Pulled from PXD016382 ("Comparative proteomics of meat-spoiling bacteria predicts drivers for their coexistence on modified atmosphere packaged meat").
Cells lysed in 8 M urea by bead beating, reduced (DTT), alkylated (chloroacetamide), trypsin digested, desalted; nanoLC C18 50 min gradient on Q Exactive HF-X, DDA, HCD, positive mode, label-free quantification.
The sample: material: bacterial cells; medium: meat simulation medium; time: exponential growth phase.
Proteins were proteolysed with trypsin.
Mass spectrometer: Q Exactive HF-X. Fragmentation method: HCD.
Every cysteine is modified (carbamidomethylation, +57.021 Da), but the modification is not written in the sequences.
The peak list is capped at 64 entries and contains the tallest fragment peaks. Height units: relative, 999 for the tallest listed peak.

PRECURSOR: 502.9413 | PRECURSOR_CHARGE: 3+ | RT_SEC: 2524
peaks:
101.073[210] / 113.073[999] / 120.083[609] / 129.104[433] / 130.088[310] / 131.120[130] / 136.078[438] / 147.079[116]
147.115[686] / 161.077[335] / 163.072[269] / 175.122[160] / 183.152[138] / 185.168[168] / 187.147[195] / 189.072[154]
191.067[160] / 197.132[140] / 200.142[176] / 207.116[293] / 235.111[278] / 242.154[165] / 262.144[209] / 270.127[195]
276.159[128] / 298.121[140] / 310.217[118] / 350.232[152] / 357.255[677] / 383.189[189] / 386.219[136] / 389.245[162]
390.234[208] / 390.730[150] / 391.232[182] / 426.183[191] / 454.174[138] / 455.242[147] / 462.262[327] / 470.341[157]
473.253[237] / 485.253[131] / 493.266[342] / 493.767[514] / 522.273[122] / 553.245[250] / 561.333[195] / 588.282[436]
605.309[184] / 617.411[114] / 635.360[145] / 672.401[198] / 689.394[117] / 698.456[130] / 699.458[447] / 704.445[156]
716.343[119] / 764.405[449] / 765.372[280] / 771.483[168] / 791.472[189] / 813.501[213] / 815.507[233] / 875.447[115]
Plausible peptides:
* RATGSDQSSFLPLK: 99%
Modified residues: none; Bond coverage: 9 of 13; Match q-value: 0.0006; Species: Carnobacterium divergens; Residues the ladder does not order: R1-G4, P12-L13
Fragment assignments:
| m/z | ion |
|---|---|
| 147.12 | y1+ |
| 357.26 | y3+ |
| 470.34 | y4+ |
| 617.41 | y5+ |
| 704.45 | y6+ |
| 791.47 | y7+ |
| 386.22 | b4+ |
| 473.25 | b5+ |
| 588.28 | b6+ |
| 716.34 | b7+ |
| 129.10 | y1-H2O+ |
| 130.09 | y1-NH3+ |
| 455.24 | b5-H2O+ |
| 101.07 | Q immonium |
| 120.08 | F immonium |